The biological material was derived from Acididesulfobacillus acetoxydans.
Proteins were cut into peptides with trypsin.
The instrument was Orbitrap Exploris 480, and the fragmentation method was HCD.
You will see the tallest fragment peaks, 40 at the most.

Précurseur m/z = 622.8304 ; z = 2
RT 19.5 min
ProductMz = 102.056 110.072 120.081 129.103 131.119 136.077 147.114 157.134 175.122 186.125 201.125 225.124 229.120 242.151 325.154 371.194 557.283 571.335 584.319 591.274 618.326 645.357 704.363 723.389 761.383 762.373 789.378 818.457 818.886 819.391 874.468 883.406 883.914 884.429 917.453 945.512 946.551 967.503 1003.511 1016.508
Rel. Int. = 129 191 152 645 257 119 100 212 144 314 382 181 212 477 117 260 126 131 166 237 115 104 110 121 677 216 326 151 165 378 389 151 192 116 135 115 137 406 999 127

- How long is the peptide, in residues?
  It contains 11 residues.

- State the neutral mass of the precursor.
  Subtract 1.00728 from the m/z and multiply the result by 2: 1243.646 Da.

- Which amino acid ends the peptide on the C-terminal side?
  Arginine, symbol R.

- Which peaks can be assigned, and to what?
  y1 +R = 175.122, y5 = 591.274, y6 +L = 704.363, y7 +G = 761.383, y8 +L = 874.468, y9 +E = 1003.511, b2 +LQ = 242.151, b3 +E = 371.194, y10-H2O^2+ = 557.283, b2-NH3 = 225.124, imm(E) = 102.056

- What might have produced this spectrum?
  #1 LQELGLSEAER, probability 99%

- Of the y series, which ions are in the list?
  y1, y5, y6, y7, y8 and y9.

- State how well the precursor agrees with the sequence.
  Theoretical m/z = 622.8277, thus error = +4.3 ppm.